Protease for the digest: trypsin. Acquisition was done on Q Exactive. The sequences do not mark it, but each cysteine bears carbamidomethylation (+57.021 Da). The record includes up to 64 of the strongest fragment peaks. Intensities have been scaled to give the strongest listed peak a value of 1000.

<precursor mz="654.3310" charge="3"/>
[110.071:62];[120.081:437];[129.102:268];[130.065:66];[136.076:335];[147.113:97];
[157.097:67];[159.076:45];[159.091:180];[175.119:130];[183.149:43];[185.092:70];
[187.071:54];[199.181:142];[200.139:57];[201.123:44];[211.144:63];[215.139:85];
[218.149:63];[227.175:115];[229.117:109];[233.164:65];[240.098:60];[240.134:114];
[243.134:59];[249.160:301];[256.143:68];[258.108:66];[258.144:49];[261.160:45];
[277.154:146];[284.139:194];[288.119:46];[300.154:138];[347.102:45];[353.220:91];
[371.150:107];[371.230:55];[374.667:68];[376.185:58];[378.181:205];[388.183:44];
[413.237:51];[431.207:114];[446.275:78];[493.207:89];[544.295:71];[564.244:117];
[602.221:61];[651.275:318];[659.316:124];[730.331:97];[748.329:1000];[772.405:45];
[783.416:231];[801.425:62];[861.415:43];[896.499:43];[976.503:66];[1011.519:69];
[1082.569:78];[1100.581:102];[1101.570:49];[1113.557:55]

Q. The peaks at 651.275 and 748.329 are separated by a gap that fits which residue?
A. Taking the difference yields 97.054, in agreement with proline (P), residue mass 97.053.

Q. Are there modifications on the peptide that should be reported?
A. No, none.

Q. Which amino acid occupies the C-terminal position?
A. Lysine, i.e. K.

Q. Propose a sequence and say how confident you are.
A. EKLPWFLDALPSADCAK
Assignment confidence: 99%

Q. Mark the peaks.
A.
120.081 → F immonium
129.102 → y(1)-H2O
147.113 → y(1)
157.097 → int(PS-CO)
159.076 → int(SA)
159.091 → W immonium
183.149 → int(LP-CO)
185.092 → int(PS)
187.071 → int(DA)
200.139 → y(2)-H2O
201.123 → y(2)-NH3
211.144 → int(LP)
218.149 → y(2)
229.117 → int(LD)
233.164 → int(FL-CO)
240.134 → b(2)-H2O
256.143 → int(PW-CO)
258.144 → b(2)
261.160 → int(FL)
284.139 → int(PW)
300.154 → int(LDA)
347.102 → int(ADC)
353.220 → b(3)-H2O
371.230 → b(3)
374.667 → y(7)++
376.185 → int(FLD)
378.181 → y(3)
413.237 → int(LDAL)
431.207 → y(8)++
493.207 → y(4)
544.295 → int(LPWF)
564.244 → y(5)
602.221 → int(PSADCA)
651.275 → y(6)
659.316 → int(PWFLD)
730.331 → y(7)-H2O
748.329 → y(7)
783.416 → b(6)-H2O
801.425 → b(6)
861.415 → y(8)
896.499 → b(7)-H2O
1011.519 → b(8)-H2O
1082.569 → b(9)-H2O
1100.581 → b(9)

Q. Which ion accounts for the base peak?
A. m/z 748.329 corresponds to y(7), i.e. the last 7 residues (PSADCAK), charge 1+.

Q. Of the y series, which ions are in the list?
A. y1, y2, y3, y4, y5, y6, y7 and y8.